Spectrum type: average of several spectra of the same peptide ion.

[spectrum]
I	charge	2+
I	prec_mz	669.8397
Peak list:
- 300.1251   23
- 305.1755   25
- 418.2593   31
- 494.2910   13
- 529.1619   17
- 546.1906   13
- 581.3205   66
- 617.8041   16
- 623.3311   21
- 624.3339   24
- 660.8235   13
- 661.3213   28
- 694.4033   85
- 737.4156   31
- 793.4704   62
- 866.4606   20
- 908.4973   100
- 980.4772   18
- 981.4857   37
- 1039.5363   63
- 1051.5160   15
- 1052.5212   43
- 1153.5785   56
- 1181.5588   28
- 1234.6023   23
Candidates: {"NANMDVLYLSAK": "very high, 99%"}
Elemental formula: C58H95N15O19S; Calculated mass: 1337.6649 Da; Backbone bonds with an ion: 8 of 11; Residues whose order the peaks leave open: N1-A2, S10-K12
Marked peaks: 305.1755 y3 | 418.2593 y4 | 581.3205 y5 | 694.4033 y6 | 793.4704 y7 | 908.4973 y8 | 1039.5363 y9 | 1153.5785 y10 | 300.1251 b3 | 546.1906 b5 | 529.1619 b5-NH3 | 660.8235 prec-H2O^2 | 661.3213 prec-NH3^2

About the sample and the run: Species: Zea mays. Peptides were fragmented with CID.